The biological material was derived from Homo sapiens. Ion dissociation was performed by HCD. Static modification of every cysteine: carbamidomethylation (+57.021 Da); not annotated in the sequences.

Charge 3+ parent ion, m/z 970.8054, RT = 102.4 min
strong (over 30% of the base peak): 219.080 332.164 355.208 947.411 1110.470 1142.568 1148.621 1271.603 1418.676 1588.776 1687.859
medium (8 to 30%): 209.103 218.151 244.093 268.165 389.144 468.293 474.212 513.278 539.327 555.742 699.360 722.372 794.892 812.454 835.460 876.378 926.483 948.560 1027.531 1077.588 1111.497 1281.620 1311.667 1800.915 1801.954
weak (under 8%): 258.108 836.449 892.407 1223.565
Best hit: M(ox)ALQEASEAYLVGLFEDTNLCAIHAK (0.99)
Elemental formula: C127H200N32O42S2
Error: +0.2 ppm
Intensity explained: 74%
Source protein: Histone H3.2 (H3C15, Q71DI3)
Position in protein: 91-116
Species: Homo sapiens
Interpreted peaks: 1588.776 -> y14 | 332.164 -> b3 | 1418.676 -> y12 | 219.080 -> b2 | 1271.603 -> y11 | 355.208 -> y3 | 947.411 -> b9 | 1110.470 -> b10 | 1142.568 -> y10 | 1687.859 -> y15 | 1027.531 -> y9 | 699.360 -> y6 | 268.165 -> b3-CH4SO | 926.483 -> y8 | 539.327 -> y5 | 1800.915 -> y16 | 812.454 -> y7 | 876.378 -> b8 | 468.293 -> y4 | 794.892 -> y14++ | 218.151 -> y2 | 1281.620 -> y23-NH3++ | 209.103 -> internal HA | 1223.565 -> b11 | 258.108 -> internal QE